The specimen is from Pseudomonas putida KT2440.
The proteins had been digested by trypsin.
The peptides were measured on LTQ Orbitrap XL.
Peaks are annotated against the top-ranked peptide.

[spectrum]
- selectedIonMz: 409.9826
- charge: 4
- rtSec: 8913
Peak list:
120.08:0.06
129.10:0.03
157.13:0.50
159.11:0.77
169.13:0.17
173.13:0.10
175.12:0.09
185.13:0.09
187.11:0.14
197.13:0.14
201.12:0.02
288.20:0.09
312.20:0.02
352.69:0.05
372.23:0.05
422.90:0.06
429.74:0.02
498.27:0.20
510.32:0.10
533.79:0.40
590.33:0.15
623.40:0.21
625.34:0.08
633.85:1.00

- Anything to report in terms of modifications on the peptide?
  No modifications to list.

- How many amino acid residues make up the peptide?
  Length: 15 residues.

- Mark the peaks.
  175.12,y1 +R
288.20,y2 +L
372.23,y6^2+
429.74,y7^2+ +D
498.27,y8^2+ +H
533.79,y9^2+ +A
590.33,y10^2+ +L
633.85,y11^2+ +S
422.90,y11^3+
185.13,b2 +AL
625.34,y11-NH3^2+
157.13,a2
159.11,internal SV-CO
173.13,internal LS-CO
187.11,internal SV
201.12,internal LS

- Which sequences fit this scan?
  #1 ALSVSLAHDVAERLR - confident